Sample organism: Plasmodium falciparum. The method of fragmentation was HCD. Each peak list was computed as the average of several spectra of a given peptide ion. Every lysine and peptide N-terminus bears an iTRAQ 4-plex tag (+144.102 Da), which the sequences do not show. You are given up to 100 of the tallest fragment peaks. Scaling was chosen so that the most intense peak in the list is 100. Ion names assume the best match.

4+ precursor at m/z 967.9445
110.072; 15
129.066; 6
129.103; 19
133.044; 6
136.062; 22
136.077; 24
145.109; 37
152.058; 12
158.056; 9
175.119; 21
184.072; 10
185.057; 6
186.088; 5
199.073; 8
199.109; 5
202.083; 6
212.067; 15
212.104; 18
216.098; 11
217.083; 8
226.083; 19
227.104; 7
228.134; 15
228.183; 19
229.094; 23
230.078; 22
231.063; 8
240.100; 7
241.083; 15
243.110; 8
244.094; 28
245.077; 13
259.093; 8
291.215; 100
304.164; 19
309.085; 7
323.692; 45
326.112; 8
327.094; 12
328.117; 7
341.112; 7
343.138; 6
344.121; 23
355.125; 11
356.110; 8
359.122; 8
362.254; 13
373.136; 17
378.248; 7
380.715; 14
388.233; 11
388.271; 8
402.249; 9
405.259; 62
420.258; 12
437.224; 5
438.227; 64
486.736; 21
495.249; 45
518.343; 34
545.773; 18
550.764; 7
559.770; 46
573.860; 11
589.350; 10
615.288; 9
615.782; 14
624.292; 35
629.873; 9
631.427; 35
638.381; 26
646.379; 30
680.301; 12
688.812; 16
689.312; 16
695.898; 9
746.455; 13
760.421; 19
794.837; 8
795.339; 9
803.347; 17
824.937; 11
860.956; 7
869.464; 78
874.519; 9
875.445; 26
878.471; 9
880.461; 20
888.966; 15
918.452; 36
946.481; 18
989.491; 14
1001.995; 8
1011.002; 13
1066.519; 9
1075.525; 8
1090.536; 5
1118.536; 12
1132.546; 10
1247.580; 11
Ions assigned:
291.215	y1
438.227	b5²⁺
405.259	y2
559.770	b7²⁺
495.249	b6²⁺
323.692	b3²⁺
145.109	cleaved tag
624.292	b8²⁺
631.427	y4
518.343	y3
646.379	b3
244.094	NE internal
638.381	y8²⁺
875.445	b5
344.121	NDN internal
230.078	ND internal
486.736	b6-NH3²⁺
880.461	y12-NH3²⁺
760.421	b4
226.083	NE-H2O internal
946.481	y13²⁺
373.136	NEE internal
803.347	b11²⁺
689.312	b9²⁺ M+1
688.812	b9²⁺
228.134	IN internal
888.966	y12²⁺
241.083	EE-H2O internal
615.782	b8-NH3²⁺
989.491	b6
380.715	b4²⁺
1011.002	y14²⁺
245.077	ED internal
746.455	y5
1118.536	b7
680.301	b9-NH3²⁺
824.937	y11²⁺
573.860	y7²⁺
216.098	NE-CO internal
355.125	NEE-H2O internal
1247.580	b8
388.233	y2-NH3
1132.546	y16²⁺
795.339	b11-NH3²⁺ M+1
629.873	y8-NH3²⁺
1066.519	y15-H2O²⁺
695.898	y9²⁺
874.519	y6
615.288	b8-H2O²⁺
402.249	EK internal
359.122	DNE internal
1075.525	y15²⁺
794.837	b11-NH3²⁺
259.093	EE internal
1001.995	y14-H2O²⁺
217.083	ED-CO internal
341.112	DNE-H2O internal
550.764	b7-H2O²⁺
202.083	ND-CO internal
1090.536	a7
Best candidate: KNDNDNEEENDNEEDQEEDEKQDIINK - 99%
Molecular formula: C144[13C]12H246N42[15N]4O68 | Theoretical neutral mass: 3867.7490 Da | Backbone bonds with an ion: 22 of 26